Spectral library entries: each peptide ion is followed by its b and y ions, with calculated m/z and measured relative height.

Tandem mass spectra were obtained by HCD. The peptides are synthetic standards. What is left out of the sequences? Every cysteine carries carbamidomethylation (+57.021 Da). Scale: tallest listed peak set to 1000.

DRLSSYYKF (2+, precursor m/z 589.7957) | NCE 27
1013.5051   70 = b8
907.4560   10 = y7
885.4101   1000 = b7
722.3468   360 = b6
559.2834   50 = b5
532.2822   120 = y8++
507.2562   30 = b8++
472.2514   20 = b4
457.2445   40 = y3
294.1812   200 = y2
272.1353   10 = b2
166.0863   60 = y1

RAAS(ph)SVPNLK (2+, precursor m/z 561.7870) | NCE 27
976.4612   170 = b9
863.3771   370 = b8
657.3930   110 = y6
652.2814   570 = b6
488.7342   60 = b9++
471.2926   1000 = y4
299.1826   60 = b3
260.1969   210 = y2
228.1455   60 = b2
147.1128   440 = y1

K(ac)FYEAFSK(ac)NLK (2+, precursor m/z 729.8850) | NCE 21
1312.6572   60 = b10
1288.6572   100 = y10
1199.5731   30 = b9
1141.5887   1000 = y9
1085.5303   40 = b8
978.5255   450 = y8
915.4247   30 = b7
849.4829   480 = y7
828.3926   160 = b6
778.4457   520 = y6
681.3243   250 = b5
656.8323   30 = b10++
644.8323   10 = y10++
631.3774   380 = y5
610.2872   300 = b4
571.2980   50 = y9++
544.3453   100 = y4
481.2445   400 = b3
374.2398   130 = y3
318.1812   860 = b2
260.1969   50 = y2
147.1128   90 = y1

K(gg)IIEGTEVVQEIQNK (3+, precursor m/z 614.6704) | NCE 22
1340.7056   30 = b11
1083.6045   180 = b9
984.5360   750 = b8
957.5364   90 = y8
885.4677   720 = b7
858.4680   470 = y7
848.4492   20 = b14++
791.4278   60 = b13++
759.3995   1000 = y6
756.4250   90 = b6
727.3985   60 = b12++
687.3490   20 = y12++
670.8564   260 = b11++
655.3774   20 = b5
631.3409   480 = y5
606.3351   160 = b10++
598.3559   50 = b4
594.3170   30 = y10++
543.7931   20 = y9++
542.3058   250 = b9++
502.2984   240 = y4
492.7717   400 = b8++
479.2718   100 = y8++
469.3133   40 = b3
443.2375   150 = b7++
429.7376   270 = y7++
389.2143   170 = y3
380.2034   180 = y6++
378.7162   20 = b6++
356.2292   70 = b2
261.1557   190 = y2
147.1128   50 = y1

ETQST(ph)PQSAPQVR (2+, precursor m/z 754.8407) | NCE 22
1150.5253   190 = y10
1063.4932   80 = y9
1010.3826   130 = b9
939.3455   40 = b8
882.4792   740 = y8
690.3194   120 = y12++
657.3679   230 = y6
639.7955   170 = y11++
575.7662   50 = y10++
570.3358   290 = y5
499.2987   1000 = y4
446.1881   90 = b4
441.7432   50 = y8++
359.1561   70 = b3
274.1874   50 = y2
175.1190   130 = y1

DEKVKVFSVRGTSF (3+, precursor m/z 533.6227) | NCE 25
900.4574   333 = y8
753.3890   600 = y7
717.3910   1000 = b13++
699.4036   200 = b6
677.8957   933 = y12++
673.8750   333 = b12++
666.3569   200 = y6
613.8482   400 = y11++
600.3351   200 = b5
594.8404   133 = b10++
567.2885   133 = y5
564.3140   133 = y10++
500.2665   67 = y9++
472.2402   200 = b4
450.7323   333 = y8++
423.7396   267 = b7++
350.2054   267 = b6++
253.1183   333 = y2
245.0768   333 = b2
166.0863   1000 = y1

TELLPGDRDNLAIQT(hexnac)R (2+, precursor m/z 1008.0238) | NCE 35
1408.7430   90 = b13
1295.6591   240 = b12
1224.6219   30 = b11
1133.5797   110 = y8
1111.5378   30 = b10
1018.5527   390 = y7
997.4949   370 = b9
904.5098   40 = y6
892.9787   630 = y14++
882.4680   40 = b8
836.4366   100 = y13++
791.4258   390 = y5
779.8947   370 = y12++
720.3887   30 = y4
702.8575   20 = y10++
648.3331   30 = b12++
645.3441   1000 = y9++
607.3046   100 = y3
479.2460   40 = y2
457.2657   60 = b4
344.1816   970 = b3
231.0975   890 = b2
175.1190   370 = y1